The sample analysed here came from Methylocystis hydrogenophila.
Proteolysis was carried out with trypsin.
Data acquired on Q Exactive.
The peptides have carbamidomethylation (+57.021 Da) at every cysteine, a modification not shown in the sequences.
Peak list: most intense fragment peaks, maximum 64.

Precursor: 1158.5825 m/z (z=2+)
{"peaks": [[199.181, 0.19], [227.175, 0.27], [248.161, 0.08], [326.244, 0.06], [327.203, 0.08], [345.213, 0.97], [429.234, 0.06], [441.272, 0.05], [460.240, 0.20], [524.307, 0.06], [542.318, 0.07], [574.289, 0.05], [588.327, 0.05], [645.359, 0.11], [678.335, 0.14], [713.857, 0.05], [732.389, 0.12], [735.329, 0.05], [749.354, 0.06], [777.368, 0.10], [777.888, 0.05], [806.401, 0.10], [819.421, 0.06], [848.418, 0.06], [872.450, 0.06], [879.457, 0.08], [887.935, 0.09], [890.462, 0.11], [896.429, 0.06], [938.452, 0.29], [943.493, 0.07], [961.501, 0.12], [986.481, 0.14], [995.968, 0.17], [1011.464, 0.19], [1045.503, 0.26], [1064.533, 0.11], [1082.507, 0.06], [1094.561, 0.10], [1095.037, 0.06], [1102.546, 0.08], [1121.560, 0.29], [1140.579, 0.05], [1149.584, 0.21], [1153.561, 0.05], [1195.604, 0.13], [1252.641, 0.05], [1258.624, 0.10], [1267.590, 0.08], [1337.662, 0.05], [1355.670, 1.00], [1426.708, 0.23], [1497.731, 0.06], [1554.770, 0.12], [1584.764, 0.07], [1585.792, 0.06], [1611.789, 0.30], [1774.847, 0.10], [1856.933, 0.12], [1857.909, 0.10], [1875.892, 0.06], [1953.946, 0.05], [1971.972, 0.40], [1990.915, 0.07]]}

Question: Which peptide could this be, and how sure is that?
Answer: IIVDTYGGAAPHGGGAFSGKDPTK
Estimated confidence: 0.99

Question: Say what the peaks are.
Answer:
| m/z | ion |
|---|---|
| 1355.67 | y14 |
| 345.21 | y3 |
| 1971.97 | b21 |
| 1611.79 | y18 |
| 938.45 | y20++ |
| 1121.56 | y12 |
| 227.18 | b2 |
| 1045.50 | y22++ |
| 1426.71 | y15 |
| 1149.58 | parent-H2O++ |
| 460.24 | y4 |
| 199.18 | a2 |
| 995.97 | y21++ |
| 986.48 | b21++ |
| 678.34 | y14++ |
| 1195.60 | b12 |
| 1554.77 | y17 |
| 961.50 | b10 |
| 1856.93 | b20 |
| 732.39 | y7 |
| 890.46 | b9 |
| 645.36 | y6 |
| 1064.53 | y11 |
| 1774.85 | y19 |
| 806.40 | y18++ |
| 1857.91 | y20-H2O |
| 1258.62 | y13 |
| 887.94 | y19++ |
| 879.46 | y8 |
| 327.20 | y3-H2O |
| 248.16 | y2 |
| 542.32 | b5 |
| 1990.92 | y21 |
| 943.49 | b10-H2O |
| 1584.76 | b17 |
| 429.23 | internal-IVDT |
| 326.24 | b3 |
| 872.45 | b9-H2O |
| 1497.73 | y16 |
| 524.31 | b5-H2O |
| 819.42 | b8 |
| 1875.89 | y20 |
| 777.89 | y17++ |
| 1252.64 | b13 |
| 1337.66 | y14-H2O |
| 1953.95 | b21-H2O |
| 441.27 | b4 |
| 713.86 | y15++ |